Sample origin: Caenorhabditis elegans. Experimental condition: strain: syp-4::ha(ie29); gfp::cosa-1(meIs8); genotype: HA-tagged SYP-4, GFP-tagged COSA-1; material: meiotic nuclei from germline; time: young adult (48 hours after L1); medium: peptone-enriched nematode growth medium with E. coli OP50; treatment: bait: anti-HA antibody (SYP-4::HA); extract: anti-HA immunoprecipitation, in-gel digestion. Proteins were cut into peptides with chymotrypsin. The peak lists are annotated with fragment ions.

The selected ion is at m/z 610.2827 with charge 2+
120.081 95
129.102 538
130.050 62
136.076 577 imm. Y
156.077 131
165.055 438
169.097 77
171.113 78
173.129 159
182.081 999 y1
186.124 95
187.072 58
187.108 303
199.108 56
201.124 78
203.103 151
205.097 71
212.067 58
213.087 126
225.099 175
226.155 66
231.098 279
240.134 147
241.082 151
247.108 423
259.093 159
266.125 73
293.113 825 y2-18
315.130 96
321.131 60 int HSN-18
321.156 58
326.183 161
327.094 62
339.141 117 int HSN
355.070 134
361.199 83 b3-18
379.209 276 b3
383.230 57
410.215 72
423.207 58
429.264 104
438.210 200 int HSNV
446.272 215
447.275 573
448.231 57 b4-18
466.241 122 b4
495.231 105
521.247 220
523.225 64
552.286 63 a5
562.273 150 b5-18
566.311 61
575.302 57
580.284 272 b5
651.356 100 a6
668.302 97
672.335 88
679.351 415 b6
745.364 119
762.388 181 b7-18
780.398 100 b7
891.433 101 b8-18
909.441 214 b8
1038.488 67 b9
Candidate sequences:
1. LQHSNVTEEY 99%
Modified residues: none; Chemical formula: C52H78N14O20; Theoretical neutral mass: 1218.5517 Da; Mass error: -0.7 ppm; Cleavages seen: 7 of 9; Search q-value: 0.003; Source protein: CHK kinase-like domain-containing protein (CELE_F58B4.5, Q20974); Position in protein: 378-387; Precursor neutral mass: 1218.551 Da; Order taken from the database: L1-H3